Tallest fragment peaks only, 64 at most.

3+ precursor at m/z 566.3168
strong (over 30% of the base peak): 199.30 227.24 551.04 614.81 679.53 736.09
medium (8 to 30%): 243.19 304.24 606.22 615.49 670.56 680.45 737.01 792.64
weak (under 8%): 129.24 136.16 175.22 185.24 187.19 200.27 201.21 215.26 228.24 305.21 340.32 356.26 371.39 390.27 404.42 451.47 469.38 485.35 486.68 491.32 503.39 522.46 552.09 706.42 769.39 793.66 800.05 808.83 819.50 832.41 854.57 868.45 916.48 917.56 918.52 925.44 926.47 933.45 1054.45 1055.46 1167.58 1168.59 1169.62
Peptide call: LLLEQGAAVNLRDER 99%
Elemental formula: C72H125N23O24; Calculated mass: 1695.9268 Da; Intensity explained: 65%; Bonds covered: 8 of 14; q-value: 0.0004; Protein's organism: Mus musculus; Precursor neutral mass: 1695.929 Da
Assignments: y1 (175.22) | a2 (199.30) | b2 (227.24) | y2 (304.24) | b3 (340.32) | b4 (469.38) | y9(2+) (522.46) | y10(2+) (551.04) | y11-H2O(2+) or y11-NH3(2+) (606.22) | y11(2+) (614.81) | y12-H2O(2+) or y5-H2O (670.56) | y12(2+) (679.53) | y13(2+) (736.09) | y14(2+) (792.64)

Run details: Sample: Mus musculus. Experimental condition: strain: Swiss; material: brain synaptic membrane fraction; time: postnatal day 15. The peptides come from proteins digested with trypsin. Note that the data were acquired on Orbitrap Fusion with HCD fragmentation. Fragments were measured at unit resolution, so match them within 0.5 m/z.